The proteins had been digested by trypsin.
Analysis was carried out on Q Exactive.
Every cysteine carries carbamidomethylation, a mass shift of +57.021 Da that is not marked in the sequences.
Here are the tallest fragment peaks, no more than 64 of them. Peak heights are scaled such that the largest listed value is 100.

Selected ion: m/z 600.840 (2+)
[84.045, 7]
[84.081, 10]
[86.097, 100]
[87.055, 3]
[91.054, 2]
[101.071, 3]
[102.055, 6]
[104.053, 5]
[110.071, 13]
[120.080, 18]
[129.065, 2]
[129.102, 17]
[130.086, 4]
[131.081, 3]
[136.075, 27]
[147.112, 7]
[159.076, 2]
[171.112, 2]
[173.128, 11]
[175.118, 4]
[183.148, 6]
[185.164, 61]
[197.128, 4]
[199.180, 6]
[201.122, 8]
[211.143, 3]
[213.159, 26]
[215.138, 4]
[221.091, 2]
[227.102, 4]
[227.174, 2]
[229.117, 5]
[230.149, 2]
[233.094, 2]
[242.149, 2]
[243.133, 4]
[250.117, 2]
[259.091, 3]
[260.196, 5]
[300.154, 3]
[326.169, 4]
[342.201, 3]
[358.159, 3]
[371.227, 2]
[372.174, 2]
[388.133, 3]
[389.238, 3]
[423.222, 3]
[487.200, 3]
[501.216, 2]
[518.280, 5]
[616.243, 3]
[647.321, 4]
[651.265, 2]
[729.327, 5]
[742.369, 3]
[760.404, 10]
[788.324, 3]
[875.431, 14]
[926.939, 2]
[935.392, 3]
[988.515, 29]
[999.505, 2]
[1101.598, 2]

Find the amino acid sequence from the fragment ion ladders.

For the precursor at m/z 600.840 in charge state 2+, the neutral mass is 1199.665 Da.

With water plus a proton (19.018) as the starting point, the y ladder from the C-terminus reads:
y1 147.112: +128.094 = K
y2 260.196: +113.084 = L/I
y3 389.238: +129.042 = E
y4 518.280: +129.042 = E
y5 647.321: +129.041 = E
y6 760.404: +113.083 = L/I
y7 875.431: +115.027 = D
y8 988.515: +113.084 = L/I
y9 1101.598: +113.083 = L/I
From the last y ion to the whole peptide (MH+): 99.07 = V

Peptide matched to the spectrum: VILDLEEELK, computed mass 1199.665 Da. The mass differences alone cannot distinguish L from I.

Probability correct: 0.99
Fragment annotation:
147.11: y1
260.20: y2
389.24: y3
518.28: y4
647.32: y5
760.40: y6
875.43: y7
988.52: y8
1101.60: y9
213.16: b2
129.10: y1-H2O
130.09: y1-NH3
371.23: y3-H2O
185.16: a2
199.18: int IL-CO
201.12: int LD-CO
215.14: int LE-CO
227.17: int IL
229.12: int LD
243.13: int LE
259.09: int EE
342.20: int ILD
358.16: int DLE
372.17: int LEE
388.13: int EEE
487.20: int DLEE
501.22: int LEEE
84.05: imm. E-H2O
84.08: imm. K-NH3
86.10: imm. L/I
102.06: imm. E